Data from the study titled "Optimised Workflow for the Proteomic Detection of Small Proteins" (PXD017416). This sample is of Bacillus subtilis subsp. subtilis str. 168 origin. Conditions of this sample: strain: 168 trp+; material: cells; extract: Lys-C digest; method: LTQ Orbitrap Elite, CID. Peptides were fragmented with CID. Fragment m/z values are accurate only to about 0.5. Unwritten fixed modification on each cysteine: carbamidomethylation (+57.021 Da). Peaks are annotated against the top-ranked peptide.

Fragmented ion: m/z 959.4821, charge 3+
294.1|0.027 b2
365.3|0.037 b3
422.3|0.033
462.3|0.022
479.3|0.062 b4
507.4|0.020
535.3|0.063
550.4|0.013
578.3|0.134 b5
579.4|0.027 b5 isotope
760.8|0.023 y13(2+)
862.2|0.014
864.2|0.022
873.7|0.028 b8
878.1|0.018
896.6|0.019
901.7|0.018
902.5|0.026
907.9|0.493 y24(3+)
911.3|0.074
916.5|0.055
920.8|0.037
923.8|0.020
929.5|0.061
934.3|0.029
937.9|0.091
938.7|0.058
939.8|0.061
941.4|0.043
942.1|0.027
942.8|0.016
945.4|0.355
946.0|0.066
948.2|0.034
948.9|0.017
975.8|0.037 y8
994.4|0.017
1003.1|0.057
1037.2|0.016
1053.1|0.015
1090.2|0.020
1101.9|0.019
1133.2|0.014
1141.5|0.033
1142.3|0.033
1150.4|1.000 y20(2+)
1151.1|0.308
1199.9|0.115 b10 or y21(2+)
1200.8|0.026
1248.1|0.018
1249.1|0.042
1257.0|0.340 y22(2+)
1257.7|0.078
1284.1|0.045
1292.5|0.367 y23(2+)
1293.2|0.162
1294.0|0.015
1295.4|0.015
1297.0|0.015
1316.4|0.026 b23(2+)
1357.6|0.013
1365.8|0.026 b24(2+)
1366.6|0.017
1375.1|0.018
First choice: (carb)-IHANVPVVYYGTGEENDFQARNIVK
Confidence: 80%